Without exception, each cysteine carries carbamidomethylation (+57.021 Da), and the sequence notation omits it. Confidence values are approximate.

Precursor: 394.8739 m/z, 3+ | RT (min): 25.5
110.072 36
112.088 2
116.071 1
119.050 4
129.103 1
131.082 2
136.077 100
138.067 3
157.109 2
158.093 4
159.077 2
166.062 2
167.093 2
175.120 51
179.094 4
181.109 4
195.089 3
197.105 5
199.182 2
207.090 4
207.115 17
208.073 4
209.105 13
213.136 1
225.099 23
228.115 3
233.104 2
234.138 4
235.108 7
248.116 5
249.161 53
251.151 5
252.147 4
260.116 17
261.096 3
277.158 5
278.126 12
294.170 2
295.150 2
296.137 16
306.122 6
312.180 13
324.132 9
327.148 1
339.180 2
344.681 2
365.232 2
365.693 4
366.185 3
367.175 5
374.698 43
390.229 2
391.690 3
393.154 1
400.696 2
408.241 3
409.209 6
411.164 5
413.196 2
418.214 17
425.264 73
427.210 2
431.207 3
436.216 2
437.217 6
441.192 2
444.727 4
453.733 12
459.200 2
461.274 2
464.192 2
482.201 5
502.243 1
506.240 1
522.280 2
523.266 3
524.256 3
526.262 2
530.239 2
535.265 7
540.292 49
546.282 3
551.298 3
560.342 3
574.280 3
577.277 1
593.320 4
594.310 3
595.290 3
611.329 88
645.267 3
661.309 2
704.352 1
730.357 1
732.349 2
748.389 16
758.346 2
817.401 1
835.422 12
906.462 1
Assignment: LYASHADLHR
Estimated probability: 0.99
Formula: C52H79N17O15
Protein's organism: Homo sapiens
Observed mass: 1181.600 Da
Order not fixed by the main ion series: none
Ion assignments:
| m/z | ion |
|---|---|
| 136.077 | imm Y |
| 611.329 | y(5) |
| 425.264 | y(3) |
| 249.161 | a(2) |
| 175.120 | y(1) |
| 540.292 | y(4) |
| 374.698 | y(6)^2+ |
| 110.072 | imm H |
| 225.099 | int(SH) |
| 418.214 | y(7)^2+ |
| 207.115 | int(YA-CO) |
| 748.389 | y(6) |
| 296.137 | int(ASH) |
| 209.105 | int(HA) |
| 312.180 | y(2) |
| 278.126 | int(ASH-H2O) |
| 835.422 | y(7) |
| 453.733 | y(8)^2+ |
| 324.132 | int(HAD) |
| 235.108 | int(YA) |
| 535.265 | y(9)^2+ |
| 437.217 | int(HADL) |
| 409.209 | y(7)-H2O^2+ |
| 251.151 | int(LH) |
| 197.105 | int(SH-CO) |
| 277.158 | b(2) |
| 367.175 | int(ASHA) |
| 411.164 | int(SHAD) |
| 207.090 | int(SH-H2O) |
| 444.727 | y(8)-H2O^2+ |
| 158.093 | y(1)-NH3 |
| 181.109 | int(HA-CO) |
| 593.320 | y(5)-H2O |
| 365.693 | y(6)-H2O^2+ |
| 523.266 | y(4)-NH3 |
| 366.185 | y(6)-NH3^2+ |
| 408.241 | y(3)-NH3 |
| 159.077 | int(AS) |
| 157.109 | y(1)-H2O |
| 758.346 | b(7) |
| 131.082 | int(AS-CO) |
| 294.170 | y(2)-H2O |
| 522.280 | y(4)-H2O |
| 295.150 | y(2)-NH3 |
| 459.200 | int(YASH) |
| 526.262 | y(9)-H2O^2+ |
| 112.088 | imm R-NH3 |
| 906.462 | y(8) |
| 730.357 | a(7) |
| 213.136 | y(3)^2+ |

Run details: The sample is from Homo sapiens. Acquired with HCD fragmentation.